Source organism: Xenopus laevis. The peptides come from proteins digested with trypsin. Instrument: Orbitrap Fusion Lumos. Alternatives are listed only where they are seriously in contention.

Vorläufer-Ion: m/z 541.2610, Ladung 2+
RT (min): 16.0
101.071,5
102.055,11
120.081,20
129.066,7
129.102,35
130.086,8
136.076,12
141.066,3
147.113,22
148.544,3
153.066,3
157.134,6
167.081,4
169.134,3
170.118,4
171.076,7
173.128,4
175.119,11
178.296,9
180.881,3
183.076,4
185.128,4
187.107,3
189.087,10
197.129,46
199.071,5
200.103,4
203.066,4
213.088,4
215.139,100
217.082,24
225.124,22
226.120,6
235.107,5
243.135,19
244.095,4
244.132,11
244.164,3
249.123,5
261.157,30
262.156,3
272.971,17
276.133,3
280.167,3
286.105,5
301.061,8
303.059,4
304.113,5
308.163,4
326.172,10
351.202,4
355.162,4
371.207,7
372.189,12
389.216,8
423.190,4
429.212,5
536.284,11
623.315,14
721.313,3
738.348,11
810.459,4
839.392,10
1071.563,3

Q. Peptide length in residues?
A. The peptide has 9 residues.

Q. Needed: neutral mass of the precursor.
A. 1080.507 Da, the result of (m/z minus 1.00728) times 2.

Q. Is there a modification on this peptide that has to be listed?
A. Nope.

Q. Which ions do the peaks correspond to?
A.
mz,ion
147.113,y1 +K
261.157,y2 +N
389.216,y3 +Q
536.284,y4 +F
623.315,y5 +S
738.348,y6 +D
839.392,y7 +T
243.135,b2 +EL
129.102,y1-H2O
130.086,y1-NH3
244.132,y2-NH3
371.207,y3-H2O
372.189,y3-NH3
721.313,y6-NH3
225.124,b2-H2O
326.172,b3-H2O
102.055,a1
215.139,a2
189.087,internal TD-CO
199.071,internal TD-H2O
203.066,internal DS
217.082,internal TD
235.107,internal SF
276.133,internal FQ
286.105,internal TDS-H2O
304.113,internal TDS
101.071,immonium Q
120.081,immonium F

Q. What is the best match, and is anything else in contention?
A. ELTDSFQNK (confidence 0.99)

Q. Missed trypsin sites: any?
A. No missed sites.

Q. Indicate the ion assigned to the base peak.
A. The ion at m/z 215.139 is a2, corresponding to the first 2 residues (EL), charge 1+, minus CO.

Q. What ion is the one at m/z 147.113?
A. The peak at m/z 147.113 comes from y1, that is, the last residue (K), charge 1+.

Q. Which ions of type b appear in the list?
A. b2.